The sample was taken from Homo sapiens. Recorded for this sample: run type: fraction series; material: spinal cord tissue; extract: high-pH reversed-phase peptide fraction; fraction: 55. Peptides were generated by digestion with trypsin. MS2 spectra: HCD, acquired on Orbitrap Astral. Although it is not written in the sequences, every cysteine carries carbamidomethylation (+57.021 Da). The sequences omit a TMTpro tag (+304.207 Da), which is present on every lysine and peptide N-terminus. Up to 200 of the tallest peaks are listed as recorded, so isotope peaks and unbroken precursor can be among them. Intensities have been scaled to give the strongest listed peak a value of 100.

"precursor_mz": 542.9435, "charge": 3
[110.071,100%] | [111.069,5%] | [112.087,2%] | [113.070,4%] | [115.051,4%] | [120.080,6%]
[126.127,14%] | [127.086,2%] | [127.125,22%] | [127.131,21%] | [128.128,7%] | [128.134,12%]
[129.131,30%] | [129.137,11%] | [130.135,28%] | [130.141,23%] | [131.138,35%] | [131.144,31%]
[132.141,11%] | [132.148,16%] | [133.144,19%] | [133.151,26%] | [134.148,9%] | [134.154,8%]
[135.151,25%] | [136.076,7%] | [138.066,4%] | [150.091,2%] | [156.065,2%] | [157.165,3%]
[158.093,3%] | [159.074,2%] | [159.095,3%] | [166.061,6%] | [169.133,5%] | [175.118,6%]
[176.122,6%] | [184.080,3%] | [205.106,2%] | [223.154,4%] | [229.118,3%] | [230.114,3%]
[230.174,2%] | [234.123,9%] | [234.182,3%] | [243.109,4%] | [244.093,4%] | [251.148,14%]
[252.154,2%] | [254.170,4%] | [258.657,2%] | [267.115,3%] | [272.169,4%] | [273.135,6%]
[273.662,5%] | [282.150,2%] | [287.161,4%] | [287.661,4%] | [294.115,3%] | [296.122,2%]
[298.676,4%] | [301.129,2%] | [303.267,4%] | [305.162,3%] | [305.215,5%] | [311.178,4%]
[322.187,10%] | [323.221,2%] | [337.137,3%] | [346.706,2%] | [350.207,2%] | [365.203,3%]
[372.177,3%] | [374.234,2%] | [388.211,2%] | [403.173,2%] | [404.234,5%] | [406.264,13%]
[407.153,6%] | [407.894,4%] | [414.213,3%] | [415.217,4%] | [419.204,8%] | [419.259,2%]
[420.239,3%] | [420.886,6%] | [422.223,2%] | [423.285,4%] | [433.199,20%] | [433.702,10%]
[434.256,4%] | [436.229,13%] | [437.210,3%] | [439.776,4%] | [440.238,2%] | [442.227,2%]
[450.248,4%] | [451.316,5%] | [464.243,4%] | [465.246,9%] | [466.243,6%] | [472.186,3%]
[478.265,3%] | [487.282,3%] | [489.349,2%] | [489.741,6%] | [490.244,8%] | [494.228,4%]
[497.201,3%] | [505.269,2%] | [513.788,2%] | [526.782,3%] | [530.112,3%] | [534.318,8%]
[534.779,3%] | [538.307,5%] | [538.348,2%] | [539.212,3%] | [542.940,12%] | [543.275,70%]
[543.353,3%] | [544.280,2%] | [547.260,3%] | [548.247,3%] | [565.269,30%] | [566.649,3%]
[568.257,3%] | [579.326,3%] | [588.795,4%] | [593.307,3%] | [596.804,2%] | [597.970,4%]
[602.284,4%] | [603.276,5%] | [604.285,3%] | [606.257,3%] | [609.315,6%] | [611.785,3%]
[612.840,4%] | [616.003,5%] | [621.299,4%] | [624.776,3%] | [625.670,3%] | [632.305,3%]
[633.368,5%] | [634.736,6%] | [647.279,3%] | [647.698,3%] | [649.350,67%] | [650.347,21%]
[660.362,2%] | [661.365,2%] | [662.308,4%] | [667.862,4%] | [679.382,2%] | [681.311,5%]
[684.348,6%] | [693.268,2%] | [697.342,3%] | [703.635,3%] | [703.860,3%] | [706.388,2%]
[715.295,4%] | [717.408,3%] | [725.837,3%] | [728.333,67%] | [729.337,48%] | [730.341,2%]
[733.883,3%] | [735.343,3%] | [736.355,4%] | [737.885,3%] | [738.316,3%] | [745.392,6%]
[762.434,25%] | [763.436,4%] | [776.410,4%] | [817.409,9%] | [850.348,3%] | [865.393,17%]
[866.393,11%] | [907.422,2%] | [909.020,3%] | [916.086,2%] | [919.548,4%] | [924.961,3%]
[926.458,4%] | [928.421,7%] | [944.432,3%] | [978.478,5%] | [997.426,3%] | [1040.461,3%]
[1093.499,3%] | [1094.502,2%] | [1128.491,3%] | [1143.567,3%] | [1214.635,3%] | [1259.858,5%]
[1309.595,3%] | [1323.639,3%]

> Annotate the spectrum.
110.071 → imm(H)
112.087 → imm(R-NH3)
120.080 → imm(F)
126.127 → reporter ion
127.125 → reporter ion
127.131 → reporter ion
128.128 → reporter ion
128.134 → reporter ion
129.131 → reporter ion
129.137 → reporter ion
130.135 → reporter ion
130.141 → reporter ion
131.138 → reporter ion
131.144 → reporter ion
132.141 → reporter ion
132.148 → reporter ion
133.144 → reporter ion
133.151 → reporter ion
134.148 → reporter ion
134.154 → reporter ion
135.151 → reporter ion
136.076 → imm(Y)
158.093 → y1-NH3
175.118 → y1
223.154 → internal LH-CO
229.118 → internal DL
244.093 → internal QD
251.148 → internal LH
252.154 → internal LH isotope
273.135 → internal HY-CO
301.129 → internal HY
305.162 → y2-NH3
305.215 → cleaved tag
322.187 → y2
406.264 → b1
407.153 → internal YEN
414.213 → internal LHY
419.204 → y3-NH3
433.199 → y6++
433.702 → y6++ isotope
436.229 → y3
450.248 → b5++
489.741 → y7++
490.244 → y7++ isotope
534.318 → b2
542.940 → precursor+++
547.260 → y8++
548.247 → y4-NH3
565.269 → y4
602.284 → y9-H2O++
649.350 → b3
728.333 → y5
729.337 → y5 isotope
730.341 → y5 2nd isotope
745.392 → b4-NH3
762.434 → b4
763.436 → b4 isotope
865.393 → y6
866.393 → y6 isotope
978.478 → y7
1093.499 → y8
1094.502 → y8 isotope

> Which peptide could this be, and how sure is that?
TQDLHYENFR
Assignment confidence: confident
Also possible: nothing close

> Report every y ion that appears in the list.
y1, y2, y3, y4, y5, y6, y7 and y8.

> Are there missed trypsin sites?
Zero missed sites.